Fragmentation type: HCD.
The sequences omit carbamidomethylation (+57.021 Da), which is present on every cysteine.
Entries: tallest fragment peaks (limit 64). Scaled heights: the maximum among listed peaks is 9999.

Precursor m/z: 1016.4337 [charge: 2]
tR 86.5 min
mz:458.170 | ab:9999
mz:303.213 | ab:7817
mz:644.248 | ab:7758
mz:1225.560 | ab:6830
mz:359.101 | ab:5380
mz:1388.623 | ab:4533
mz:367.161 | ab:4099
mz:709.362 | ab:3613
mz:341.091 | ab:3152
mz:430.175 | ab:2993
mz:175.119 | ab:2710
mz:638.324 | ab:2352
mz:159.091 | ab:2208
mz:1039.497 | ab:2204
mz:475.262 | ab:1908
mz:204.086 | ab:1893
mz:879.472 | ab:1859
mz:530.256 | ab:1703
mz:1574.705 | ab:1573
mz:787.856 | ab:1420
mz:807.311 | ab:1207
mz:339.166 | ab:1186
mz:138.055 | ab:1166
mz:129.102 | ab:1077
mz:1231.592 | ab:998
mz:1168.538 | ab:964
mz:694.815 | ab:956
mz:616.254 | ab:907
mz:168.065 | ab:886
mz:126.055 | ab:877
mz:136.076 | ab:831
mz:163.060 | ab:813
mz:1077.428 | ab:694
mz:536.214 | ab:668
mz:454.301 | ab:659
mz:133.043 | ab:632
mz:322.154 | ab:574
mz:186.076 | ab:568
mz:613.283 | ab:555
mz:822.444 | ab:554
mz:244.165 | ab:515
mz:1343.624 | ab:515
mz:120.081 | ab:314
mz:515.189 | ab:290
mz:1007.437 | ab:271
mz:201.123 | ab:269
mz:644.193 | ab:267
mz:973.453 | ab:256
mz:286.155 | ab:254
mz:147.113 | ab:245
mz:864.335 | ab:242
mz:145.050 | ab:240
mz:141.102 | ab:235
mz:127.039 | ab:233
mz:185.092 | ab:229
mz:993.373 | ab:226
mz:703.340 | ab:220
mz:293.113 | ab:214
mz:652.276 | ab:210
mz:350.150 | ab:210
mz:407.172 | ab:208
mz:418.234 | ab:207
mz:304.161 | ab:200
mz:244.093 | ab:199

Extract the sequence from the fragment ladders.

Since the precursor at m/z 1016.4337 has charge 2+, its neutral mass is 2030.853 Da.

Stepping through the y ions from the C-terminus, beginning from water plus a proton (19.018):
y1 175.119: +156.101 = R
y2 303.213: +128.094 = K
y4 475.262: +172.049 = maybe D + G; order not shown
y5 638.324: +163.062 = Y
y6 709.362: +71.038 = A
y7 822.444: +113.082 = L/I
y8 879.472: +57.028 = G
y9 1039.497: +160.025 = C(+57.02)
y10 1168.538: +129.041 = E
y11 1225.560: +57.022 = G
y12 1388.623: +163.063 = Y
y13 1574.705: +186.082 = W
Step from the last y ion to MH+: 457.16 = a stretch of undetermined residues

In the b series, reading runs from the N-terminus and begins at a proton (1.007):
b 359.101: +358.094 = a stretch of undetermined residues
b 458.170: +99.069 = V
b 644.248: +186.078 = W
b 807.311: +163.063 = Y
b 864.335: +57.024 = G
b 993.373: +129.038 = E

Combined: [358.094 Da]VWYGECGLAY[172.049 Da]KR. These steps give only the mass of each gap. L is written for L/I.

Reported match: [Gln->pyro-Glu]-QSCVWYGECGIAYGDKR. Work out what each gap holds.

358.094: [Gln->pyro-Glu]-QSC[Carbamidomethyl], 358.095 by calculation
172.049: GD, 172.048 by calculation
The whole peptide comes to 2030.861 Da, against 2030.853 measured.

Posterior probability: 99%
Fragment annotation: 133.04 -> Imm-C(cam), 136.08 -> Imm-Y, 159.09 -> Imm-W, 175.12 -> y1+, 286.16 -> int VW, 303.21 -> y2+, 322.15 -> int WY-CO, 341.09 -> b3-H2O+, 350.15 -> int WY, 359.10 -> b3+, 407.17 -> int WYG, 430.18 -> a4+, 458.17 -> b4+, 475.26 -> y4+, 536.21 -> int WYGE, 613.28 -> y11++, 616.25 -> a5+, 638.32 -> y5+, 644.25 -> b5+, 694.82 -> y12++, 709.36 -> y6+, 787.86 -> y13++, 807.31 -> b6+, 822.44 -> y7+, 864.34 -> b7+, 879.47 -> y8+, 993.37 -> b8+, 1007.44 -> precursor-H2O++, 1039.50 -> y9+, 1168.54 -> y10+, 1225.56 -> y11+, 1388.62 -> y12+, 1574.71 -> y13+